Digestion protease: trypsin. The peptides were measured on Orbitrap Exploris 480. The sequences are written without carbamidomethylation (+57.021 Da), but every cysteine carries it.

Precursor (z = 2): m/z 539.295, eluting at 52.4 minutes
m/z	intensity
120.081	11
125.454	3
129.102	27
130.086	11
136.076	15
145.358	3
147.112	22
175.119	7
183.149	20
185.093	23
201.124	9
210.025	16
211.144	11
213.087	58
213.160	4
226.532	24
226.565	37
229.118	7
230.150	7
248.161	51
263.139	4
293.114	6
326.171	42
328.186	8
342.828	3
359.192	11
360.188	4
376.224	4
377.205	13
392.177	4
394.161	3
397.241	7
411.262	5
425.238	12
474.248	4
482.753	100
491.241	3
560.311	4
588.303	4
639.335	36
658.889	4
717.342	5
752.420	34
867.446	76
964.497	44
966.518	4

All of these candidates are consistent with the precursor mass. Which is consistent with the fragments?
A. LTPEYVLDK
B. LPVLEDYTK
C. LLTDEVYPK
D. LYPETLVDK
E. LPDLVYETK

Choose E, LPDLVYETK.

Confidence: almost certain, 99%
Annotation:
- y1+ +K, 147.112
- y2+ +T, 248.161
- y3+ +E, 377.205
- y5+ +VY, 639.335
- y6+ +L, 752.420
- y7+ +D, 867.446
- y8+ +P, 964.497
- y8++, 482.753
- b2+ +LP, 211.144
- b3+ +D, 326.171
- y1-H2O+, 129.102
- y1-NH3+, 130.086
- y2-H2O+, 230.150
- y3-H2O+, 359.192
- a2+, 183.149
- internal PD-CO, 185.093
- internal DL-CO, 201.124
- internal PD, 213.087
- internal LV, 213.160
- internal DL, 229.118
- internal VY, 263.139
- internal YE, 293.114
- internal DLV, 328.186
- internal LVY, 376.224
- internal YET, 394.161
- internal PDLV, 425.238
- internal PDLVY, 588.303
- internal PDLVYE, 717.342
- imm(Y), 136.076